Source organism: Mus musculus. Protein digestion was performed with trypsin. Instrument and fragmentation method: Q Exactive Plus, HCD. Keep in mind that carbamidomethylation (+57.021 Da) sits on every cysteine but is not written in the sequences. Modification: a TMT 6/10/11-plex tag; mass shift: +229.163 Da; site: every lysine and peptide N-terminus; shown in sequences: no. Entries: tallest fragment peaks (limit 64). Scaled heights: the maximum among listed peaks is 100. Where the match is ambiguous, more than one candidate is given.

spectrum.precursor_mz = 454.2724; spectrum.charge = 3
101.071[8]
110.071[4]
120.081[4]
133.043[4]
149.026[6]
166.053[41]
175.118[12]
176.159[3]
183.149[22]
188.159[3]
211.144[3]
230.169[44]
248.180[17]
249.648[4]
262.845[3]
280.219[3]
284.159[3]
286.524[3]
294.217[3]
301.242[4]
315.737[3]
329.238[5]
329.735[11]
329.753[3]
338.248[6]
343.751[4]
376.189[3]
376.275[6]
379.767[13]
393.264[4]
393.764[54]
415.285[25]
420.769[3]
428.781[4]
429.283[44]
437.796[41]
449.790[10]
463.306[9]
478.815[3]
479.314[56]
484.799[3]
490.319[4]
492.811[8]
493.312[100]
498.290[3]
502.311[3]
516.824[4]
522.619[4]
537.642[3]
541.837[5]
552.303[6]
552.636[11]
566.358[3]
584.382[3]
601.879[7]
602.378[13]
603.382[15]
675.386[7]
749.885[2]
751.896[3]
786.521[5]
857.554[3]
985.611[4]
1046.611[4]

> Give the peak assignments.
| m/z | ion |
|---|---|
| 166.053 | y1 +M(ox) |
| 376.189 | y3 +PI |
| 294.217 | b1 2+ +K |
| 329.735 | b2 2+ +A |
| 786.521 | b3 +Q |
| 393.764 | b3 2+ |
| 857.554 | b4 +A |
| 429.283 | b4 2+ |
| 985.611 | b5 +Q |
| 493.312 | b5 2+ |
| 541.837 | b6 2+ +P |
| 420.769 | b4-NH3 2+ |
| 484.799 | b5-NH3 2+ |
| 101.071 | imm. Q |
| 230.169 | intact tag |

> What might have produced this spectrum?
KAQAQPIM(ox) [confident, 99%]

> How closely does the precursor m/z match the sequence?
m/z (calc) = 454.2723; error = +0.3 ppm.

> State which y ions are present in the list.
y1 and y3.

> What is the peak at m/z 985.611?
m/z 985.611, ion b5, the first 5 residues (KAQAQ), charge 1+.